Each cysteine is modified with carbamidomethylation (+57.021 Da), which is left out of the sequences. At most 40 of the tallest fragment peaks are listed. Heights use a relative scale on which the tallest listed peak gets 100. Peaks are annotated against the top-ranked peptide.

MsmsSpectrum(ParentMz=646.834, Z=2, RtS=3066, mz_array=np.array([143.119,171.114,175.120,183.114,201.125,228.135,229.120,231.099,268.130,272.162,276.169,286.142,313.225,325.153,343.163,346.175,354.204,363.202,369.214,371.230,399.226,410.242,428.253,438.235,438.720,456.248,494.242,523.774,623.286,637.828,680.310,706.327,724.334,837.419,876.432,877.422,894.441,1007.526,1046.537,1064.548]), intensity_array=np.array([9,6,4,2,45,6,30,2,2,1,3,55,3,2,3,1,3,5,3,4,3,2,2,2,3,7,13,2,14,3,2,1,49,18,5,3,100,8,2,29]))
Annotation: 894.44: y8; 286.14: b3; 724.33: y6; 201.13: a2; 229.12: b2; 1064.55: y10; 837.42: y7; 623.29: y5; 494.24: y4; 143.12: internal LG-CO; 1007.53: y9; 456.25: b5; 228.14: internal GLG; 171.11: internal LG; 363.20: y3; 876.43: y8-H2O; 371.23: a4; 175.12: y1; 877.42: y8-NH3; 438.72: y8-H2O++; 399.23: b4; 637.83: prec-H2O++; 276.17: y2; 438.24: b5-H2O; 523.77: y10-H2O++; 1046.54: y10-H2O; 428.25: a5; 268.13: b3-H2O; 231.10: internal TE; 346.18: y3-NH3; 272.16: internal GLT; 706.33: y6-H2O
Putative IDs:
- DLGLGLTEMSTR 99%
PTMs: none; Molecular formula: C53H93N15O20S; Matched intensity: 96%; Taxon: Homo sapiens

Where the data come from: This sample is of Homo sapiens origin. Peptides were generated by digestion with trypsin. Ion dissociation was performed by HCD.